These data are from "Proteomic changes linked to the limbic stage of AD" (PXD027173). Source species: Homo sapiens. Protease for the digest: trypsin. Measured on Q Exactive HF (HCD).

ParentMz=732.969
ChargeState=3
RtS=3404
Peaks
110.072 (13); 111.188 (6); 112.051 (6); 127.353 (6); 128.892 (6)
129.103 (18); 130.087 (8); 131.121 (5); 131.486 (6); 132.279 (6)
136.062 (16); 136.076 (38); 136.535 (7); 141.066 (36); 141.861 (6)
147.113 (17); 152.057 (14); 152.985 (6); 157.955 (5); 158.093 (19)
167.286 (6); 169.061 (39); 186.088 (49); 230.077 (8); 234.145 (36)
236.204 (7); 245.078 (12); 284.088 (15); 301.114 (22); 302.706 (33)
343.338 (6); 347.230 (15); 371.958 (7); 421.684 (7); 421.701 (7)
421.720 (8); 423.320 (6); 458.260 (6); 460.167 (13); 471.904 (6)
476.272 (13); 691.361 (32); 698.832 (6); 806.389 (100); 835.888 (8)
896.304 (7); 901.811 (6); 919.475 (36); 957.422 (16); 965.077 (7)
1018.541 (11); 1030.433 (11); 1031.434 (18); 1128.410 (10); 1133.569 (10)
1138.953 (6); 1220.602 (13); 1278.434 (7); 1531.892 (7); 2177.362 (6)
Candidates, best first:
* ANDES(+79.97)NEHSDVIDSQELSK - good, 95%
Modifications: phosphorylation on S5
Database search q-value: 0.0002
Taxon: Homo sapiens
Precursor neutral mass: 2195.885 Da
Annotation: {"imm(H)": 110.07, "y1-H2O": 129.10, "y1-NH3": 130.09, "y1": 147.11, "a2": 158.09, "b2-NH3": 169.06, "b2": 186.09, "int(ND)": 230.08, "y2": 234.15, "int(DE)": 245.08, "b3-NH3": 284.09, "b3": 301.11, "y3": 347.23, "y4-H2O": 458.26, "int(DSQE)": 460.17, "y4": 476.27, "y6": 691.36, "y7": 806.39, "y8": 919.48, "y17-H3PO4++": 957.42, "y9": 1018.54, "y10": 1133.57, "y11": 1220.60, "b11": 1278.43}